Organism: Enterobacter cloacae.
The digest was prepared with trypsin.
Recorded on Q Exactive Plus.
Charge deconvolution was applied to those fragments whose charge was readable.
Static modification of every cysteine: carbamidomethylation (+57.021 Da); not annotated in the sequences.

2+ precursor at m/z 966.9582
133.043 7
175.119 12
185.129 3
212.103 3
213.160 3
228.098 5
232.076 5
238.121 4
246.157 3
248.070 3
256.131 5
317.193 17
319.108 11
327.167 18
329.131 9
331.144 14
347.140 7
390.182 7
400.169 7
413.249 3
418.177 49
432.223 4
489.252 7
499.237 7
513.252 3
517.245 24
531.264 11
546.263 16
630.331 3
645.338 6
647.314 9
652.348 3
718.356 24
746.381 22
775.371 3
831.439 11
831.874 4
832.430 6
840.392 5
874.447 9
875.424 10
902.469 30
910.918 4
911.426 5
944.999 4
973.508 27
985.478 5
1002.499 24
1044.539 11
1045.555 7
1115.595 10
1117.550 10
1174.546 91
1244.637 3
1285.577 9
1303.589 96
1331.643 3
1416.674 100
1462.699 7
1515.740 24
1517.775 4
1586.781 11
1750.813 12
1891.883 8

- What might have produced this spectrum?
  {"VSCAVIEGDQQTVNDAAR": "99%"}

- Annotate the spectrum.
  y13 1416.67 | y12 1303.59 | y11 1174.55 | b4 418.18 | b5 517.25 | y14 1515.74 | y9 1002.50 | y7 746.38 | y3 317.19 | y5 546.26 | internal-CAV 331.14 | y1 175.12 | internal-SCA 319.11 | y15 1586.78 | y8 874.45 | y12-H2O 1285.58 | b3-H2O 329.13 | a4 390.18 | b4-H2O 400.17 | a5 489.25 | b3 347.14 | b5-H2O 499.24 | imm(C(cam)) 133.04 | y6 645.34 | internal-CA 232.08 | y9-NH3 985.48 | y4 432.22 | internal-SC 248.07 | b6 630.33 | internal-VI 213.16 | y2 246.16

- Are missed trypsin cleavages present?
  There are none.

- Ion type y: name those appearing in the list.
  y1, y2, y3, y4, y5, y6, y7, y8, y9, y11, y12, y13, y14 and y15.

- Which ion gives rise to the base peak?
  That peak, m/z 1416.674, is y13: the last 13 residues (IEGDQQTVNDAAR), charge 1+.

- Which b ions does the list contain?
  b3, b4, b5 and b6.